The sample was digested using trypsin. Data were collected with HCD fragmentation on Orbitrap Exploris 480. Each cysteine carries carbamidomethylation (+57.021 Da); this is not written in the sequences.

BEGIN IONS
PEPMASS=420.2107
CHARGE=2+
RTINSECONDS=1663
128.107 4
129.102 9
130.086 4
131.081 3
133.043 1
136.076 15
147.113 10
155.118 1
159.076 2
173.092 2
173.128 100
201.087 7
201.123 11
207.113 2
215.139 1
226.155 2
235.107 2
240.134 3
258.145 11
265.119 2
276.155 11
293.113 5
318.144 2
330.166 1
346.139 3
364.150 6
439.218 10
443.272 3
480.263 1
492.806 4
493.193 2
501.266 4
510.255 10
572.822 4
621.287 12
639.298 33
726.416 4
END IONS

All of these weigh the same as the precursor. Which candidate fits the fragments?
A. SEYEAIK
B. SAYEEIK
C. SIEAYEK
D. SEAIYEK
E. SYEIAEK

C, i.e. SIEAYEK. Match counts for b and y ions: 1 for A, 2 for B, 7 for C, 3 for D and 2 for E.

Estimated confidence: 99%
Matched peaks: 129.102 is y1-H2O+, 130.086 is y1-NH3+, 136.076 is imm(Y), 147.113 is y1+, 173.092 is int. EA-CO, 173.128 is a2+, 201.087 is int. EA, 201.123 is b2+, 207.113 is int. AY-CO, 235.107 is int. AY, 258.145 is y2-H2O+, 265.119 is int. YE-CO, 276.155 is y2+, 293.113 is int. YE, 330.166 is b3+, 346.139 is int. EAY-H2O, 364.150 is int. EAY, 439.218 is y3+, 493.193 is int. EAYE, 510.255 is y4+, 621.287 is y5-H2O+, 639.298 is y5+